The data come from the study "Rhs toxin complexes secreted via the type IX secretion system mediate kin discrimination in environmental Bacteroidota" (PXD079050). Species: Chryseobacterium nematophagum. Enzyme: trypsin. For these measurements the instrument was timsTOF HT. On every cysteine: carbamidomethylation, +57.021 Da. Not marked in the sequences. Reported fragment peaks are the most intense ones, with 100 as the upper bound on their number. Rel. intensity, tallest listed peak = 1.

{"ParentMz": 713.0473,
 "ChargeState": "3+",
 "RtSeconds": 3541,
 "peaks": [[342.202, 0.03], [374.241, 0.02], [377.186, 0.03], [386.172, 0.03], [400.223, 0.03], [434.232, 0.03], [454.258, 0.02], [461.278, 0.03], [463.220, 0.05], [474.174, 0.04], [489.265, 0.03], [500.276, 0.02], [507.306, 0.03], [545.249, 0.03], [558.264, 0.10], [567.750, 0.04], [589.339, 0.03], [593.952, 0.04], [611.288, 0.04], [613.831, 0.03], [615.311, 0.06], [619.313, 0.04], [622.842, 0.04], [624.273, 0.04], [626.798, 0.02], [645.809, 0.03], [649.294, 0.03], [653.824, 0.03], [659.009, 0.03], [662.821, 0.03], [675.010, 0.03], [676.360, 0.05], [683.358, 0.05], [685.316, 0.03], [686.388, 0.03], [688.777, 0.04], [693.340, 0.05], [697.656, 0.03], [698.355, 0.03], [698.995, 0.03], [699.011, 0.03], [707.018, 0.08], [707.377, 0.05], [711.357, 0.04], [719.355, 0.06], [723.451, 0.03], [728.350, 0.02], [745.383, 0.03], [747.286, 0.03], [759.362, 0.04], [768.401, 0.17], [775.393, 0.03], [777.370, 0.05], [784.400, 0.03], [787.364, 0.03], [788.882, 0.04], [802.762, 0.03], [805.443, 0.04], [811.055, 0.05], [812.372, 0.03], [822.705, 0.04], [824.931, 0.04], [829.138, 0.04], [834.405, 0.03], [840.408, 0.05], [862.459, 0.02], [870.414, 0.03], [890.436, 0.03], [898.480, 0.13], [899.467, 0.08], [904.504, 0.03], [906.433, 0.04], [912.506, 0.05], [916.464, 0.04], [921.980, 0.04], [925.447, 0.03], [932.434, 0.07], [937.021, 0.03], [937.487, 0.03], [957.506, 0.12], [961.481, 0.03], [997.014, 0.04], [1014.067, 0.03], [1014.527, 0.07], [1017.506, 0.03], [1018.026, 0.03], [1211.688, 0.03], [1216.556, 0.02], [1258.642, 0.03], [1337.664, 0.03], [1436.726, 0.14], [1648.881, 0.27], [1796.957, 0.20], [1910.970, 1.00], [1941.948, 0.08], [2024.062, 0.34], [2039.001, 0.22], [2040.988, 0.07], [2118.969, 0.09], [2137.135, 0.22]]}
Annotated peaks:
ion	m/z
y7	805.443
y12	1436.726
y13++ +V	768.401
y14 +L	1648.881
y14++	824.931
y15++ +F	898.480
y16 +D	1910.970
y17 +L	2024.062
b3 +ILD	342.202
b4 +F	489.265
a4	461.278
precursor-NH3+++	707.377
precursor	2137.135
Peptide: ILDFLVENTRMPFTEIAK (confidence 90%)
Formula: C98H157N23O28S; Calculated monoisotopic mass: 2136.1289 Da; Mass error: -4.1 ppm; Bonds covered: 7 of 17; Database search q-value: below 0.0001; Source protein: AsnC family transcriptional regulator (D1631_15395, A0A3M7TJD9); Observed mass: 2136.120 Da; Residues whose order the peaks leave open: E7-M11, P12-K18